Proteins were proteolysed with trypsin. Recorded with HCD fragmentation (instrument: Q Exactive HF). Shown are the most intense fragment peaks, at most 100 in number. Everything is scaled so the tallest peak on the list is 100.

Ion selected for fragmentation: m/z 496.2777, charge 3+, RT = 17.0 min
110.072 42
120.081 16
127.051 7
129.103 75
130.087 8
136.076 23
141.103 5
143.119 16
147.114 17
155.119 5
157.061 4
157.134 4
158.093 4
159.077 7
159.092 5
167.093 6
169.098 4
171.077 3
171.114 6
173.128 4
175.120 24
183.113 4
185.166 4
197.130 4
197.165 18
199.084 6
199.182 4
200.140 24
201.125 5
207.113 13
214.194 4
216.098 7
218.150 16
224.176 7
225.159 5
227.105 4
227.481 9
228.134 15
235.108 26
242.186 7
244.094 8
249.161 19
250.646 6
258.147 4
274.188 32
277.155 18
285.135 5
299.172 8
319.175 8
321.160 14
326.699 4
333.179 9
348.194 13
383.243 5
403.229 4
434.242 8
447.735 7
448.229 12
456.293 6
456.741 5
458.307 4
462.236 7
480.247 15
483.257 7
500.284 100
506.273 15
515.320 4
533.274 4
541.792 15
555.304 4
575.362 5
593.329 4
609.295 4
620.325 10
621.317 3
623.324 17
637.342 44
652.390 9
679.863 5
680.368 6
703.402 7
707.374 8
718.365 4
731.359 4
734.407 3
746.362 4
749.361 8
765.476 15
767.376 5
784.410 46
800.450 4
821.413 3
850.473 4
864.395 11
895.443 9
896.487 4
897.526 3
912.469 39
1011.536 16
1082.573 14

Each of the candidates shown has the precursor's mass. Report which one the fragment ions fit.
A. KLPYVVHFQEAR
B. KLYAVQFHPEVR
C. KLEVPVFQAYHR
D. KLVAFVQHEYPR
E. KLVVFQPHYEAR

Result: B, KLYAVQFHPEVR. Matched ions (b and y): 4 for A, 19 for B, 5 for C, 4 for D and 4 for E.

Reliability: high
Ions assigned: 110.07: immonium H, 120.08: immonium F, 136.08: immonium Y, 143.12: int. AV-CO, 158.09: y1-NH3, 171.11: int. AV, 175.12: y1, 200.14: int. VQ-CO, 207.11: int. YA-CO, 214.19: a2, 224.18: b2-H2O, 225.16: b2-NH3, 227.11: int. PE, 228.13: int. VQ, 235.11: int. YA, 242.19: b2, 249.16: int. LY-CO, 250.65: y4^2, 274.19: y2, 277.16: int. LY, 285.14: int. FH, 299.17: int. AVQ, 319.18: y5^2, 348.19: int. LYA, 403.23: y3, 447.74: y7-H2O^2, 448.23: y7-NH3^2, 456.74: y7^2, 462.24: int. YAVQ, 483.26: y4-NH3, 500.28: y4, 506.27: y8^2, 533.27: y9-NH3^2, 541.79: y9^2, 575.36: b5, 620.33: y5-NH3, 623.32: y10^2, 637.34: y5, 679.86: y11^2, 680.37: y11^2 13C, 767.38: y6-NH3, 784.41: y6, 850.47: b7, 895.44: y7-NH3, 912.47: y7, 1011.54: y8, 1082.57: y9